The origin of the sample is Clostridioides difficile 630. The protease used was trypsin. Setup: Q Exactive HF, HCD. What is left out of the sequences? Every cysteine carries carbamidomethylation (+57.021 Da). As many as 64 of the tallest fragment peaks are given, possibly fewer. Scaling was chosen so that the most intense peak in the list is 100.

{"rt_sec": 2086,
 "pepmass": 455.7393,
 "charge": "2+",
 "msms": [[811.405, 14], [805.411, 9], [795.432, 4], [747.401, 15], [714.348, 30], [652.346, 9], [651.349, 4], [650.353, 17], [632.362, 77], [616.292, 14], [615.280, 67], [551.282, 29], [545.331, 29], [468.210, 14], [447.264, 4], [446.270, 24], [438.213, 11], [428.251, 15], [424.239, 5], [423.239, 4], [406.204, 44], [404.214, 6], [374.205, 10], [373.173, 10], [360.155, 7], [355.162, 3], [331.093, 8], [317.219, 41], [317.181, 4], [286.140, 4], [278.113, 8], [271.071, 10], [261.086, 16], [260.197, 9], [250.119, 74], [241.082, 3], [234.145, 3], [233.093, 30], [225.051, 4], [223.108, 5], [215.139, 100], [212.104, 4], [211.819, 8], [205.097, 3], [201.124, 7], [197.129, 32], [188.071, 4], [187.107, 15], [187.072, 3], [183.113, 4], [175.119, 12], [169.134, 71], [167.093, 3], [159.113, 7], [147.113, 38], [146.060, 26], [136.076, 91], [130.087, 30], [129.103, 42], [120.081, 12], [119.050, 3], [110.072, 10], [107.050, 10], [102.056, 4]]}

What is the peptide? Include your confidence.
VPVFSM(+15.99)SK
Estimated confidence: 95%

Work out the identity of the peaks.
a2 169.134, y5 615.280, y7^2 406.204, y1-H2O 129.103, y1 147.113, b2 197.129, y1-NH3 130.087, y6 714.348, y5-CH4SO 551.282, y6-CH4SO 650.353, y7-CH4SO 747.401, y4 468.210, y7 811.405, F immonium 120.081, y7-CH4SO^2 374.205, y4-CH4SO 404.214, y3-CH4SO 317.181, y2 234.145

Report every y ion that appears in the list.
y1, y2, y4, y5, y6 and y7.